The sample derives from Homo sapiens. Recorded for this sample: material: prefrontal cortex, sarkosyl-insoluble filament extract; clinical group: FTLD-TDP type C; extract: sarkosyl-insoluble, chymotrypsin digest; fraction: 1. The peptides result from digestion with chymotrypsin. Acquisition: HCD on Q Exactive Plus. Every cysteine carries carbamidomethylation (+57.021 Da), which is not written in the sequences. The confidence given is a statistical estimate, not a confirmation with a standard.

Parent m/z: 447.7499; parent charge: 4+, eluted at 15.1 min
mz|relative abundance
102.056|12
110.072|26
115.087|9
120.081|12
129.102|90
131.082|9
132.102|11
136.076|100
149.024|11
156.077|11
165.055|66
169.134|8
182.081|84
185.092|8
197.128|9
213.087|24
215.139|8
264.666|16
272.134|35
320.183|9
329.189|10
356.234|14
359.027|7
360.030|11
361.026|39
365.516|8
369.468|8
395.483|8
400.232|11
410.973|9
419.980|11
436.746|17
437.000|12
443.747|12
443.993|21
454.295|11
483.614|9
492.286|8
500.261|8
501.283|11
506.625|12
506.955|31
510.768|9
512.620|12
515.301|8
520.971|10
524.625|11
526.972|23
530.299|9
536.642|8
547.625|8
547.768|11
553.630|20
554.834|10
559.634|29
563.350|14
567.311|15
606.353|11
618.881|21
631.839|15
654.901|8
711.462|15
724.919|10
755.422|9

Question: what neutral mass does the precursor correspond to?
It comes to 1786.970 Da, via (m/z − 1.00728) × 4.

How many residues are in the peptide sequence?
16 residues long.

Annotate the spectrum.
Y immonium: 136.08
y1+: 182.08
b6++: 356.23
b8++: 454.30
b13+++: 483.61
b14+++: 512.62
b10++: 554.83
b11++: 618.88
b6+: 711.46
b13++: 724.92

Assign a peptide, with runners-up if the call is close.
NRIKAKPVNSKPDSAY (confident)